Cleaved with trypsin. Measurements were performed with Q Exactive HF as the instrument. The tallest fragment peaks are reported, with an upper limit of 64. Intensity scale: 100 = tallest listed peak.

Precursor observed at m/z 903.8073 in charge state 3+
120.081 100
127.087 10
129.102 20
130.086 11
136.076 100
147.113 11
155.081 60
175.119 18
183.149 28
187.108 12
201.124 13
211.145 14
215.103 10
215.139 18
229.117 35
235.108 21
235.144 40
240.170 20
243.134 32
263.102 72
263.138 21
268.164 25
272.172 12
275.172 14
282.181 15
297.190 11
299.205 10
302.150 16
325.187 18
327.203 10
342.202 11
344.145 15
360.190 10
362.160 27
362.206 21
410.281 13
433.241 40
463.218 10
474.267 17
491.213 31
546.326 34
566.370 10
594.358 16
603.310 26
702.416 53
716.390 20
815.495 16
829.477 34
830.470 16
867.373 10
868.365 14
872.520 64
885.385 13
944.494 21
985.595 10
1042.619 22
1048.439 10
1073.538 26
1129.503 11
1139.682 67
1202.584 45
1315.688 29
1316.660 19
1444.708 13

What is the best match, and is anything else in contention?
VYPIAQC(cam)NNSYIFPGIGLGVIASGAK [99%]

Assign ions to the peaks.
147.113: y1 +K, 275.172: y3 +GA, 362.206: y4 +S, 433.241: y5 +A, 546.326: y6 +I, 702.416: y8 +GV, 815.495: y9 +L, 872.520: y10 +G, 985.595: y11 +I, 1042.619: y12 +G, 1139.682: y13 +P, 263.138: b2 +VY, 360.190: b3 +P, 129.102: y1-H2O, 130.086: y1-NH3, 201.124: y2-NH3, 1129.503: b10-H2O, 235.144: a2, 127.087: internal PG-CO, 155.081: internal PG, 183.149: internal PI-CO, 211.145: internal PI, 268.164: internal PGI, 282.181: internal PIA, 302.150: internal FPG, 325.187: internal PGIG, 327.203: internal GLGV, 120.081: imm. F, 136.076: imm. Y
Looks chimeric with: FDVEIEEDLIEEVAR/2 at m/z 903.44, with 175.119: y1, 263.102: b2, 474.267: y4, 491.213: b4, 603.310: y5, 716.390: y6, 829.477: y7, 1202.584: y10, 1444.708: y12